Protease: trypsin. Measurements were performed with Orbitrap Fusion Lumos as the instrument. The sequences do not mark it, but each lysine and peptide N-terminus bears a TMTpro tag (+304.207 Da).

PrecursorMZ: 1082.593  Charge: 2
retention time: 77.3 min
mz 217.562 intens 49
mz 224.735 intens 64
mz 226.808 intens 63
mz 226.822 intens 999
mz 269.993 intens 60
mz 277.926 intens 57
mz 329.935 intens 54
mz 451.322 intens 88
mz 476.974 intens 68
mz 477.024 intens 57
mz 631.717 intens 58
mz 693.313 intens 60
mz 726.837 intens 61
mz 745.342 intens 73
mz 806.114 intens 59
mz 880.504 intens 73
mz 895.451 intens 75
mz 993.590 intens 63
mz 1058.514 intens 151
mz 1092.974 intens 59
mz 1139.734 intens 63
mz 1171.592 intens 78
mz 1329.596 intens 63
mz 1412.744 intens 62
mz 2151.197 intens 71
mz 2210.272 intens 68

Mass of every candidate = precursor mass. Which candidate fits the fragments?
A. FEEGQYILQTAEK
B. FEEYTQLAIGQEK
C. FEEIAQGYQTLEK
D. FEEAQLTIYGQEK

Answer: A

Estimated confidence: 99%
Ions assigned: 1058.514 b6, 451.322 y1, 1171.592 b7, 895.451 b5, 880.504 y5, 993.590 y6, 1412.744 b9